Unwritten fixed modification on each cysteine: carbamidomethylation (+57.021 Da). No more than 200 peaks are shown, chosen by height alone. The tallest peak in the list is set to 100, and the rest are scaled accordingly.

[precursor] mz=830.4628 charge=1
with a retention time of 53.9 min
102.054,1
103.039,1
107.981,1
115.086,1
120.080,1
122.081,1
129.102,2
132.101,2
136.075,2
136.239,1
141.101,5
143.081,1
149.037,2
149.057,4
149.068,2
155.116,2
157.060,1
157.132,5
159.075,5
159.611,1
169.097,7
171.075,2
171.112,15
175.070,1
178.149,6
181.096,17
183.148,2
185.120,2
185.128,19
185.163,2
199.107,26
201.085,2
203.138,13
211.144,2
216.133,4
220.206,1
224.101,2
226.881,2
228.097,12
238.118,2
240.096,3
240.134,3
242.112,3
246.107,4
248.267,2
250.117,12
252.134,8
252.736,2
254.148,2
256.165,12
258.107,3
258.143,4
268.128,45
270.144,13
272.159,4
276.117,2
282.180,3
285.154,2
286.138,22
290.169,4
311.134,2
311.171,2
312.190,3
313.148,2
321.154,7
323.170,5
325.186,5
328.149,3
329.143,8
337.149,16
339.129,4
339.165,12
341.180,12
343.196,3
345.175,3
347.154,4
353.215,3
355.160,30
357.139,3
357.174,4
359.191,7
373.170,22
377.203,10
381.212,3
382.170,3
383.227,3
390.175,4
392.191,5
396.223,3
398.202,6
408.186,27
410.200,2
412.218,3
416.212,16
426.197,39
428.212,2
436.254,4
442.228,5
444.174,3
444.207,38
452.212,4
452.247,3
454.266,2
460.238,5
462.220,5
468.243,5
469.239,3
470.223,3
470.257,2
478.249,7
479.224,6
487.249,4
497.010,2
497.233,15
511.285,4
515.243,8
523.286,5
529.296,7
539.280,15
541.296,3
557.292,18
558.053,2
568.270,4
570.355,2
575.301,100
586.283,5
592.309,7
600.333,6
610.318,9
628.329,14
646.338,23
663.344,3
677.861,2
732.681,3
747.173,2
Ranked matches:
1. IAAPTSSAL | 99%
Mods: none; Chemical formula: C36H63N9O13; Calculated monoisotopic mass: 829.4545 Da; Error: +1.2 ppm; Backbone bonds with an ion: 7 of 8; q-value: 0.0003; Protein match: Eukaryotic translation initiation factor 4 gamma 3 (EIF4G3, O43432); Location: 279-287; Order not fixed by the main ion series: I1-A2
Annotation:
132.101	y1
203.138	y2
290.169	y3
377.203	y4
478.249	y5
575.301	y6
646.338	y7
185.128	b2
256.165	b3
353.215	b4
454.266	b5
541.296	b6
628.329	b7
272.159	y3-H2O
359.191	y4-H2O
460.238	y5-H2O
557.292	y6-H2O
436.254	b5-H2O
523.286	b6-H2O
610.318	b7-H2O
157.132	a2
600.333	a7
228.097	int SSA-H2O
240.134	int AAP
246.107	int SSA
252.134	int APT-H2O
258.107	int TSS-H2O
268.128	int PTS-H2O
270.144	int APT
276.117	int TSS
286.138	int PTS
341.180	int AAPT
347.154	int TSSA
357.174	int APTS
373.170	int PTSS
444.207	int PTSSA

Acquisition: Sample details: organism: Homo sapiens infected with Mycobacterium bovis BCG; strain: THP-1; material: macrophage-like cells (PMA-differentiated); treatment: infection with BCG-GFP; extract: HLA class I-bound peptides (W6/32 immunoprecipitation); fraction: pooled odd HPLC fractions. Peptides analyzed as is, no protease digest. MS/MS acquired on Orbitrap Fusion Lumos.